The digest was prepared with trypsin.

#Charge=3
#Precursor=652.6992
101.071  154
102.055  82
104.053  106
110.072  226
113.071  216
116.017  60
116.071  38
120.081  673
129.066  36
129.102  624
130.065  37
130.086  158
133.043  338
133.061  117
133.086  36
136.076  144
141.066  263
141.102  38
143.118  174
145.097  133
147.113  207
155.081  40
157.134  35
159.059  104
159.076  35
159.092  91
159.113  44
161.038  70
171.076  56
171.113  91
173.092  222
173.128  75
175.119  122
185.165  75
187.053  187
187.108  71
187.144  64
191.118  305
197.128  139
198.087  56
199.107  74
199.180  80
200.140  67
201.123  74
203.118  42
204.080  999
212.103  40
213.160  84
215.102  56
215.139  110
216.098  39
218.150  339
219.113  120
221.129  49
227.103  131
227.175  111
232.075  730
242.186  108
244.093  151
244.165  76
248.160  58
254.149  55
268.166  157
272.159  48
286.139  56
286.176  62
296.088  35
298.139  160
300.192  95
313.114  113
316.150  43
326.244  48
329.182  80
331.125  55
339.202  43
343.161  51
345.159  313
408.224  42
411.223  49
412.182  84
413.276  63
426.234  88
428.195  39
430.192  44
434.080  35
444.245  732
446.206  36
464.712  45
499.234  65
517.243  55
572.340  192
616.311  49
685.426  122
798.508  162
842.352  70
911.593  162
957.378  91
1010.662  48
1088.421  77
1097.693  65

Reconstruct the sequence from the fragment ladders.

The 3+ precursor ion, m/z 652.6992, has neutral mass 1955.076 Da.

Stepping through the y ions from the C-terminus, beginning from water plus a proton (19.018):
y1 147.113: +128.095 = K
y2 218.150: +71.037 = A
y4 444.245: +226.095 = maybe E + P; order not shown
y5 572.340: +128.095 = K
y6 685.426: +113.086 = L/I
y7 798.508: +113.082 = L/I
y8 911.593: +113.085 = L/I
y9 1010.662: +99.069 = V
y10 1097.693: +87.031 = S
Step from the final y ion to the whole peptide (MH+): 858.39 = a gap (residues unknown)

b series (read from the N-terminus; start 1.007, a proton):
b2 232.075: +231.068 = maybe A + C(+57.02); order not shown
b3 345.159: +113.084 = L/I
b4 446.206: +101.047 = T
b5 517.243: +71.037 = A
b6 616.311: +99.068 = V

Given the precursor mass, the b ion at 616.311 and the y ion at 1097.693 break bonds that are 243.09 apart: maybe D + Q, or E + N, or G + W; order not shown

What the steps support is [gap 231.068]LTAV[gap 243.09]SVLLLK[gap 226.095]AK; they leave the rest open. Mass does not tell L from I, so L stands for either.

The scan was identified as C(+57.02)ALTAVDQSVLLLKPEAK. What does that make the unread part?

Gap 231.068 -> C(+57.02)A (231.068)
Gap 243.09 -> DQ (243.086)
Gap 226.095 -> PE (226.095)
Whole peptide: calculated 1955.076 Da, measured 1955.076.

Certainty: 0.99
Peak labels:
  147.113 y1
  218.150 y2
  444.245 y4
  572.340 y5
  685.426 y6
  798.508 y7
  911.593 y8
  1010.662 y9
  1097.693 y10
  232.075 b2
  345.159 b3
  446.206 b4
  517.243 b5
  616.311 b6
  129.102 y1-H2O
  130.086 y1-NH3
  200.140 y2-H2O
  201.123 y2-NH3
  329.182 y3-H2O
  426.234 y4-H2O
  428.195 b4-H2O
  499.234 b5-H2O
  133.043 a1
  204.080 a2
  254.149 internal TAV-H2O
  268.166 internal ALT-H2O
  272.159 internal TAV
  286.139 internal AVD
  286.176 internal ALT
  298.139 internal PEA
  300.192 internal SVL
  313.114 internal DQS-H2O
  326.244 internal VLL
  331.125 internal DQS
  343.161 internal VDQ
  413.276 internal SVLL
  430.192 internal VDQS
  101.071 immonium Q
  102.055 immonium E